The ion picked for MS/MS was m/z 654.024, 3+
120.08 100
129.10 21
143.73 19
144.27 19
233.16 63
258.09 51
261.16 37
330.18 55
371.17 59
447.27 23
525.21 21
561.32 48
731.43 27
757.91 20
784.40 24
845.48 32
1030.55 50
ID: FLSVPC(+57.02)ILGQNGISDLVK
Estimated confidence: fairly confident
Alternative assignments: nothing close
Modified residues: carbamidomethylation on C6
Elemental formula: C88H146N22O26S
Intensity explained: 85%
Bonds covered: 6 of 17
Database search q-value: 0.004
From protein: L-lactate dehydrogenase A chain (LDHA, P00338)
Protein's organism: Homo sapiens
Assigned peaks: y5 (561.32), y7 (731.43), y8 (845.48), y10 (1030.55), b2 (261.16), b4 (447.27), y1-H2O (129.10), b3-H2O (330.18), a2 (233.16), int(PC(+57.02)) (258.09), int(PC(+57.02)I) (371.17), F immonium (120.08)

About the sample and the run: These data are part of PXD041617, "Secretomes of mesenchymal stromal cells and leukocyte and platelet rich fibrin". The sample was prepared from Homo sapiens. Sample details: material: L-PRF conditioned medium; extract: conditioned medium, 3 kDa ultrafiltration. Digestion of the proteins employed trypsin. The instrument was LTQ Orbitrap Elite, and the fragmentation method was HCD.